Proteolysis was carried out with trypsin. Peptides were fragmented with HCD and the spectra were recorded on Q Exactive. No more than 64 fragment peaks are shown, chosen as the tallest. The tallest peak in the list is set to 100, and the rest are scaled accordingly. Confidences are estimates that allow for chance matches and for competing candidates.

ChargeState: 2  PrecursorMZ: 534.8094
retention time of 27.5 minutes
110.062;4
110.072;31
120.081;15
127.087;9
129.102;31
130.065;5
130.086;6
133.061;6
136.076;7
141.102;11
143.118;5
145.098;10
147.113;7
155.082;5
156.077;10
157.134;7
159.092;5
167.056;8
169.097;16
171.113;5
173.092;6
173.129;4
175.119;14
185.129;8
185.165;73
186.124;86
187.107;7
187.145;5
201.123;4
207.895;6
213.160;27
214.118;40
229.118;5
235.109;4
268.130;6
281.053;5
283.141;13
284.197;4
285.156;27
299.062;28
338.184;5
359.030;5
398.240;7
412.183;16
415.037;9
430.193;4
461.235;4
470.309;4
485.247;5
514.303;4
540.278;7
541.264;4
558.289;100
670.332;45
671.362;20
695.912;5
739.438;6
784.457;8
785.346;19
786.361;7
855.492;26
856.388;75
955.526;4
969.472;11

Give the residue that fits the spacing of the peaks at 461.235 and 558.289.
The two peaks differ by 97.054; this matches proline (P), residue mass 97.053.

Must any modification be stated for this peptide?
No reportable modification.

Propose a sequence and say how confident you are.
1) NVALIPGQEK [99%]

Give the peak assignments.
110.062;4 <?>
110.072;31 <?>
120.081;15 <?>
127.087;9 <?>
129.102;31 <y1-H2O>
130.065;5 <?>
130.086;6 <y1-NH3>
133.061;6 <?>
136.076;7 <?>
141.102;11 <?>
143.118;5 <?>
145.098;10 <?>
147.113;7 <y1>
155.082;5 <?>
156.077;10 <?>
157.134;7 <?>
159.092;5 <?>
167.056;8 <?>
169.097;16 <?>
171.113;5 <?>
173.092;6 <?>
173.129;4 <?>
175.119;14 <?>
185.129;8 <?>
185.165;73 <?>
186.124;86 <a2>
187.107;7 <?>
187.145;5 <?>
201.123;4 <?>
207.895;6 <?>
213.160;27 <?>
214.118;40 <b2>
229.118;5 <?>
235.109;4 <?>
268.130;6 <b3-NH3>
281.053;5 <?>
283.141;13 <internal-PGQ>
284.197;4 <internal-VAL>
285.156;27 <b3>
299.062;28 <?>
338.184;5 <?>
359.030;5 <?>
398.240;7 <b4>
412.183;16 <internal-PGQE>
415.037;9 <?>
430.193;4 <?>
461.235;4 <y4>
470.309;4 <?>
485.247;5 <?>
514.303;4 <?>
540.278;7 <y5-H2O>
541.264;4 <y5-NH3>
558.289;100 <y5>
670.332;45 <?>
671.362;20 <?>
695.912;5 <?>
739.438;6 <?>
784.457;8 <y7>
785.346;19 <?>
786.361;7 <?>
855.492;26 <y8>
856.388;75 <?>
955.526;4 <?>
969.472;11 <?>

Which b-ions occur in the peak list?
b2, b3 and b4.